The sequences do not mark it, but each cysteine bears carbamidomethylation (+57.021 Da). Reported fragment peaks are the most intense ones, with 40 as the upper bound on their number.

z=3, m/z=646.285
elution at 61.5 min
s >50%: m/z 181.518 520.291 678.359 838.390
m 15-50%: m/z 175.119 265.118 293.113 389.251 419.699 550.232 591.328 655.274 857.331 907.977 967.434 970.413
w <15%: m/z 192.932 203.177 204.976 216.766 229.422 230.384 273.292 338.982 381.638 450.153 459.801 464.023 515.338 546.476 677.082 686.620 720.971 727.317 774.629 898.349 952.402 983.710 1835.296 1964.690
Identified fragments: y1 (175.119), a2 (265.118), b2 (293.113), y3 (389.251), y7²⁺ (419.699), y4 (520.291), y5 (591.328), b5 (655.274), y6 (678.359), y7 (838.390), b7 (857.331), b8-H2O (952.402), y8 (967.434), b8 (970.413)
Interpretation: YEFNTSDLECSAMTLR (99%)
Chemical formula: C81H125N21O30S2
Cleavages seen: 10 of 15
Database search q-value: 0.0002
Protein: AAA+ ATPase domain-containing protein (CHLRE_14g627576v5, A0A2K3CYE9)

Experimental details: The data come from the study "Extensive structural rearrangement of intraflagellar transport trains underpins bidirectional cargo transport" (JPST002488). Sample organism: Chlamydomonas reinhardtii. Recorded for this sample: strain: CC-4422 (dhc1b-3, mt+); genotype: dhc1b-3 temperature-sensitive dynein-2 heavy chain mutant; material: cilia; treatment: 34 °C for 10 hours, in situ DSSO cross-linking; medium: Tris-acetate-phosphate (TAP); extract: DSSO cross-linked peptides, size exclusion chromatography fraction; fraction: SEC C4. Enzymatic digestion was performed using trypsin. What were the spectra measured on? Orbitrap Eclipse.